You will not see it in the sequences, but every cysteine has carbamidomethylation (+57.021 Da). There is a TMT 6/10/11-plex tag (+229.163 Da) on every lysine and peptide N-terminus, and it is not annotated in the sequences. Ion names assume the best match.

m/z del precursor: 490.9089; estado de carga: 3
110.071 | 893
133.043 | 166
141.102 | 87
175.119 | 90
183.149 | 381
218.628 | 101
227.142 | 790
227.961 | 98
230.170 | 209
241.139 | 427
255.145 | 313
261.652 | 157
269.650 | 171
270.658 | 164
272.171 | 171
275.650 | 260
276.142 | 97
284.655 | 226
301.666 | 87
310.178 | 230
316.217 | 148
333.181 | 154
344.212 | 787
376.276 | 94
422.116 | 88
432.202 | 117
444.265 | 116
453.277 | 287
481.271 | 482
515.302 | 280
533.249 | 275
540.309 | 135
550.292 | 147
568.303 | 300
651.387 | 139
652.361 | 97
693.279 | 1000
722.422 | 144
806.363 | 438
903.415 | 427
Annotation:
m/z 110.071: imm(H)
m/z 133.043: imm(C(cam))
m/z 175.119: y1
m/z 230.170: cleaved tag
m/z 241.139: b2²⁺
m/z 255.145: y2-NH3
m/z 272.171: y2
m/z 275.650: b3-H2O²⁺
m/z 276.142: b3-NH3²⁺
m/z 284.655: b3²⁺
m/z 316.217: a1
m/z 333.181: b4²⁺
m/z 344.212: b1
m/z 422.116: int CTC
m/z 432.202: y3
m/z 453.277: a2
m/z 481.271: b2
m/z 533.249: y4
m/z 540.309: a3
m/z 550.292: b3-H2O
m/z 568.303: b3
m/z 693.279: y5
m/z 806.363: y6
m/z 903.415: y7
Peptide call: NHSPICTCPR
Estimated confidence: 0.99
PTMs: only the fixed ones; Theoretical neutral mass: 1469.7070 Da; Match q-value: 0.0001; Protein match: Dumpy, isoform Q (dpy, M9PB30); Observed mass: 1469.705 Da; Order not fixed by the main ion series: none

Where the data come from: The sample derives from Drosophila melanogaster. Experimental condition: material: embryos; time: 18-24 h after egg laying; extract: anti-HA immunoprecipitation; mixed conditions: BRWD3-HA IP and Oregon-R control IP, 3 replicates each. Peptides were generated by digestion with trypsin. MS instrument: Orbitrap Fusion | fragmentation: HCD.